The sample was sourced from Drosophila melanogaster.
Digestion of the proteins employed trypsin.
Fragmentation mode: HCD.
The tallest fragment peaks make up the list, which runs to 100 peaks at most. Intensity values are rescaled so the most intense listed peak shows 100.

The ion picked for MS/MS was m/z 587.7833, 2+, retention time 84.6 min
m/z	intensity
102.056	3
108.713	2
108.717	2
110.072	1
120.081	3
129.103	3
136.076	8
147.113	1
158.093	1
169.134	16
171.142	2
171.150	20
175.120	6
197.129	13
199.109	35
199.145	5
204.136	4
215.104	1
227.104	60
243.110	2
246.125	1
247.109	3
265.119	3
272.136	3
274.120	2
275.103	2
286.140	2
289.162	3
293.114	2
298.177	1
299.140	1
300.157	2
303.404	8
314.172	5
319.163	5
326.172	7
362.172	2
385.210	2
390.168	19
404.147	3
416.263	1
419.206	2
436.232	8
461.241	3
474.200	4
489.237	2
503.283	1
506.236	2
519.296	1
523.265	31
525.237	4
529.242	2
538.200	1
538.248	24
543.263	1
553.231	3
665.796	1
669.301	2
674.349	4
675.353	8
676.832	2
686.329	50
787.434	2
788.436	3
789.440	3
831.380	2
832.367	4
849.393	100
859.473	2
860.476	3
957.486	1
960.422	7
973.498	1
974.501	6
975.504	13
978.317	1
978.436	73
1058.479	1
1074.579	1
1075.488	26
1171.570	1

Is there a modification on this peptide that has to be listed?
Modifications to report: none.

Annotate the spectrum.
175.120 (y_1), 289.162 (y_2), 436.232 (y_3), 523.265 (y_4), 686.329 (y_5), 849.393 (y_6), 978.436 (y_7), 1075.488 (y_8), 538.248 (y_8++), 197.129 (b_2), 326.172 (b_3), 489.237 (b_4), 158.093 (y_1-NH3), 272.136 (y_2-NH3), 419.206 (y_3-NH3), 506.236 (y_4-NH3), 669.301 (y_5-NH3), 831.380 (y_6-H2O), 832.367 (y_6-NH3), 960.422 (y_7-H2O), 529.242 (y_8-H2O++), 169.134 (a_2), 298.177 (a_3), 461.241 (a_4), 199.109 (int. PE-CO), 227.104 (int. PE), 265.119 (int. EY-CO), 275.103 (int. EY-H2O), 293.114 (int. EY), 390.168 (int. PEY), 553.231 (int. PEYY), 102.056 (imm(E)), 120.081 (imm(F)), 136.076 (imm(Y))

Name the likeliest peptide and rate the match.
* VPEYYSFNR	high
Probable co-eluting peptide: VVDALGNAIDGK (2+, m/z 586.32): 147.113 (y_1), 199.145 (b_2), 204.136 (y_2), 314.172 (b_3), 319.163 (y_3), 385.210 (b_4), 503.283 (y_5), 674.349 (y_7), 787.434 (y_8), 973.498 (y_10)